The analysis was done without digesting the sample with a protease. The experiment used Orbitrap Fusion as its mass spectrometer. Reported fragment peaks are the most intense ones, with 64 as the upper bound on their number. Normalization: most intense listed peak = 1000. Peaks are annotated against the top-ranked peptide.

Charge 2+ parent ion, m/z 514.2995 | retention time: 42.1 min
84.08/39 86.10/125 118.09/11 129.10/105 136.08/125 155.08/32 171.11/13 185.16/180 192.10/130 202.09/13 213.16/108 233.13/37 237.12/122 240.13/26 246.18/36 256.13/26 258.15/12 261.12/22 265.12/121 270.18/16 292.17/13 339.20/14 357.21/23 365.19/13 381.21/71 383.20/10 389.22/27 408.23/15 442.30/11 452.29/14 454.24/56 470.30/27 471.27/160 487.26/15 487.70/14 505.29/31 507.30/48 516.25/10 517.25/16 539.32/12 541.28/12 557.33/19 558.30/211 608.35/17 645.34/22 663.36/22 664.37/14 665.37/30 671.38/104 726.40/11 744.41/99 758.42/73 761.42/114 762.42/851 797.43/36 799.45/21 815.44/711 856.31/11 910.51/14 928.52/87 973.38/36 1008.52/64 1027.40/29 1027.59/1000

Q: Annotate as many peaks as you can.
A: y5 at 471.27 | y6 at 558.30 | y7 at 671.38 | y8 at 758.42 | y9 at 815.44 | y9²⁺ at 408.23 | y10 at 928.52 | b2 at 213.16 | b3 at 270.18 | b4 at 357.21 | b5 at 470.30 | b6 at 557.33 | y5-NH3 at 454.24 | y6-NH3 at 541.28 | y9-H2O at 797.43 | y10-H2O at 910.51 | b4-H2O at 339.20 | b5-H2O at 452.29 | b6-H2O at 539.32 | a2 at 185.16 | a5 at 442.30 | precursor-H2O²⁺ at 505.29 | precursor at 1027.59 | int LGS-H2O at 240.13 | int LGS at 258.15 | imm L/I at 86.10

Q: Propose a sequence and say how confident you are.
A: VLGSLSPGARA
P(correct): 99%
Runners-up: -

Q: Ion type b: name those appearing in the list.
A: b2, b3, b4, b5 and b6.

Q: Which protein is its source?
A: Multiple epidermal growth factor-like domains protein 8 (MEGF8, Q7Z7M0), residues 17 to 27.

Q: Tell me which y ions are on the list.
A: y5, y6, y7, y8, y9 and y10.